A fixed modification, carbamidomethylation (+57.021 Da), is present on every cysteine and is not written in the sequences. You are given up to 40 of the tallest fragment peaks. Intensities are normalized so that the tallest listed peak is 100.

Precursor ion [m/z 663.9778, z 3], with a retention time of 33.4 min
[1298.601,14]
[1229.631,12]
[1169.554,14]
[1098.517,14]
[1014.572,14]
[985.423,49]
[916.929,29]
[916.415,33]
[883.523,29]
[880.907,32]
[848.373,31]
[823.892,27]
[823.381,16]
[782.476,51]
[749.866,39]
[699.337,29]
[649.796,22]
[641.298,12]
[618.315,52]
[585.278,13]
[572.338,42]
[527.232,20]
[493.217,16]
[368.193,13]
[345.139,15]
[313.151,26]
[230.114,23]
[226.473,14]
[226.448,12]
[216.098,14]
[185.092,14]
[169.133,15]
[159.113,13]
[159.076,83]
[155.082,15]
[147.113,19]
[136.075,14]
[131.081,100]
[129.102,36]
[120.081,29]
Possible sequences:
  SAADFTVEALHDDPTSSAR: confident, 99%
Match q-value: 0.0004; Stretches of unproven order: S1-A2, P14-R19
Fragment matches: 131.081 -> a2+ | 159.076 -> b2+ | 618.315 -> y6+ | 985.423 -> y9+ | 749.866 -> y14++ | 916.415 -> y17++ | 880.907 -> y16++ | 848.373 -> y8+ | 120.081 -> imm(F) | 699.337 -> y13++ | 230.114 -> b3+ | 649.796 -> y12++ | 493.217 -> y9++ | 823.381 -> y15++ | 345.139 -> b4+ | 1169.554 -> y11+ | 1298.601 -> y12+ | 1098.517 -> y10+ | 585.278 -> y11++ | 641.298 -> y12-NH3++

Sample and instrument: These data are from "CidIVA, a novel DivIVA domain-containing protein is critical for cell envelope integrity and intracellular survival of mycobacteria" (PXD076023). The study examines the function of DivIVA-domain proteins of Mycobacterium smegmatis, here the interaction partners of Msm5083 in lipid biogenesis. Anti-FLAG immunoprecipitates from a strain expressing 3XFLAG-tagged Msm5083 and from a control strain carrying the empty 3XFLAG vector, both grown 12 h, were compared in four biological replicates each. The protease used was trypsin. The instrument in this experiment was orbitrap; ions were fragmented by HCD.